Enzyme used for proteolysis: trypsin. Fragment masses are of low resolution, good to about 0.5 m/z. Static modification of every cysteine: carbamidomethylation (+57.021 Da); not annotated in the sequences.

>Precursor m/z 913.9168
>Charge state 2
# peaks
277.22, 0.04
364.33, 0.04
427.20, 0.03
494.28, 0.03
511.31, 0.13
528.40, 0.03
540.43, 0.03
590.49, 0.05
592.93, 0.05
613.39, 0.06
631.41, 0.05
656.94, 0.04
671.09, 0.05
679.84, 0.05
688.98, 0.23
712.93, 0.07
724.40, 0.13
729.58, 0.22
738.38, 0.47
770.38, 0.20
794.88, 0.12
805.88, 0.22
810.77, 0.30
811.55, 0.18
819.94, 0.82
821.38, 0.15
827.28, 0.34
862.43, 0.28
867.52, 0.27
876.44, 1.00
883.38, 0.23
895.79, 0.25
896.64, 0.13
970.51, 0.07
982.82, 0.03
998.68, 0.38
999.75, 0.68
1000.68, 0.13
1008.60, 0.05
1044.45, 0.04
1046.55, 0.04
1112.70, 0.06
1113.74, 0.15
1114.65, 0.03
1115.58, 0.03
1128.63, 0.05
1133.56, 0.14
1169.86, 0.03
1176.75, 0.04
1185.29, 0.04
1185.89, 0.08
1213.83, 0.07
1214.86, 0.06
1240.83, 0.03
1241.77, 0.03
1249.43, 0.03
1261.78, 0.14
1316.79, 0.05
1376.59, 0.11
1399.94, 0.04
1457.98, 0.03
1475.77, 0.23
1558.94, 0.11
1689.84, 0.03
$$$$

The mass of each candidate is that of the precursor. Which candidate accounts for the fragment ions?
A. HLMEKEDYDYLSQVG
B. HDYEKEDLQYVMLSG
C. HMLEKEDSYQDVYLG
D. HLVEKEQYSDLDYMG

Best fit: C
Tally of matched b and y ions: 7 for A, 2 for B, 15 for C and 7 for D.

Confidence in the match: very strong
Fragment annotation:
m/z 1316.79: y11
m/z 1558.94: y13
m/z 1689.84: y14
m/z 511.31: b4
m/z 883.38: b7
m/z 970.51: b8
m/z 1133.56: b9
m/z 1261.78: b10
m/z 1376.59: b11
m/z 688.98: b11++
m/z 1475.77: b12
m/z 738.38: b12++
m/z 819.94: b13++
m/z 876.44: b14++
m/z 364.33: b3-H2O
m/z 494.28: b4-NH3
m/z 729.58: b12-H2O++